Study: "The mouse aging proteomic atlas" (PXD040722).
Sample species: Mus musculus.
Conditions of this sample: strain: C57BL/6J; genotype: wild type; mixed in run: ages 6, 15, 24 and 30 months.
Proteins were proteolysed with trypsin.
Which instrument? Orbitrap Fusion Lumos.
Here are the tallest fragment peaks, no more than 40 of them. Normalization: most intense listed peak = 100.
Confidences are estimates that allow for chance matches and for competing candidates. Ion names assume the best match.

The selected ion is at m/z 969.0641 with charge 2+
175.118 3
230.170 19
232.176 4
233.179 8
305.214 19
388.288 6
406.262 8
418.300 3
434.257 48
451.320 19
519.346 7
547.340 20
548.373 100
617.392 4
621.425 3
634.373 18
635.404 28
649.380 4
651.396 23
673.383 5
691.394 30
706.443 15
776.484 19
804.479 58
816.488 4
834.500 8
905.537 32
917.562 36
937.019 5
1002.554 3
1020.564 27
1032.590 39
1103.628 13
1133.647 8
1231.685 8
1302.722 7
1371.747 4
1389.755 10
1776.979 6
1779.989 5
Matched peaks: 451.32 = y1 +K[TMTpro]; 548.37 = y2 +P; 635.40 = y3 +S; 706.44 = y4 +A; 834.50 = y5 +Q; 905.54 = y6 +A; 1020.56 = y7 +N[Deamidated]; 1133.65 = y8 +I; 434.26 = b1 +[TMTpro]-E; 547.34 = b2 +I; 634.37 = b3 +S; 691.39 = b4 +G; 804.48 = b5 +I; 917.56 = b6 +I; 1032.59 = b7 +N[Deamidated]; 1103.63 = b8 +A; 1231.69 = b9 +Q; 1302.72 = b10 +A; 1389.76 = b11 +S; 617.39 = y3-H2O; 816.49 = y5-H2O; 1002.55 = y7-H2O; 673.38 = b4-H2O; 1371.75 = b11-H2O; 406.26 = a1; 519.35 = a2; 776.48 = a5; 305.21 = tag ion
Peptide call: [TMTpro]-EISGIIN[Deamidated]AQASPK[TMTpro]
Chance of being right: 0.99
Elemental formula: C73[13C]14H147N17[15N]4O27 | Calculated monoisotopic mass: 1936.1126 Da | Error: +0.5 ppm | Intensity explained: 87% | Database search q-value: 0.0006 | Taxon: Mus musculus | Measured neutral mass: 1936.114 Da | Residues the ladder does not order: none